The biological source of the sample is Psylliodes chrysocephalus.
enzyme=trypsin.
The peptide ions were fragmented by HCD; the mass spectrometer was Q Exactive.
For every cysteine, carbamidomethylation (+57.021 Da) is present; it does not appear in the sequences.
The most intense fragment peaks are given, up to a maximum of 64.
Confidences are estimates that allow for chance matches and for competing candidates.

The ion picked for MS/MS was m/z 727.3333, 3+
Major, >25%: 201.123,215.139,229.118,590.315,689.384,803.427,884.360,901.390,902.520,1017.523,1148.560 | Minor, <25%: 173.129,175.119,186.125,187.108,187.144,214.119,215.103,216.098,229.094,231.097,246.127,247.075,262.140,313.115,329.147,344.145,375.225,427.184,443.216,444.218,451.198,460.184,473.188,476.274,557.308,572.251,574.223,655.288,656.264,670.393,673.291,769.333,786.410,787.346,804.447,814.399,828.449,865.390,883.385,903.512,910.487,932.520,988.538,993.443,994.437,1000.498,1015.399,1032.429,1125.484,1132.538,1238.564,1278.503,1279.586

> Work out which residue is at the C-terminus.
Lysine [K].

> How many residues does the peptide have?
Length: 19 residues.

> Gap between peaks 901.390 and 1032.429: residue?
Measured gap 131.039 versus residue mass 131.040: a match to methionine (M).

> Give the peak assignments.
y2 +DK (262.140); y3 +L (375.225); y4 +T (476.274); y5 +N (590.315); y6 +V (689.384); y7 +N (803.427); y9 +DV (1017.523); y10 +M (1148.560); y11 +M (1279.586); b2 +VE (229.118); b4 +VD (443.216); b5 +E (572.251); b7 +TN (787.346); b8 +N (901.390); b9 +M (1032.429); b11 +MD (1278.503); y7-NH3 (786.410); y9-NH3 (1000.498); b6-H2O (655.288); b7-H2O (769.333); b8-H2O (883.385); b8-NH3 (884.360); b9-NH3 (1015.399); a2 (201.123); internal VN-CO (186.125); internal VD-CO (187.108); internal TL-CO (187.144); internal VN (214.119); internal VD (215.103); internal TL (215.139); internal TN (216.098); internal NN (229.094); internal ET (231.097); internal MD (247.075); internal DVN (329.147); internal EVD (344.145); internal MDVN (460.184); internal EVDE (473.188)

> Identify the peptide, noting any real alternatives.
VEVDETNNMMDVNVNTLDK [99%]
Probably co-isolated: VTGTYYVLLPDGR [z=2] - y1 (175.119); y4 (444.218); y5 (557.308); y6 (670.393); y8 (932.520)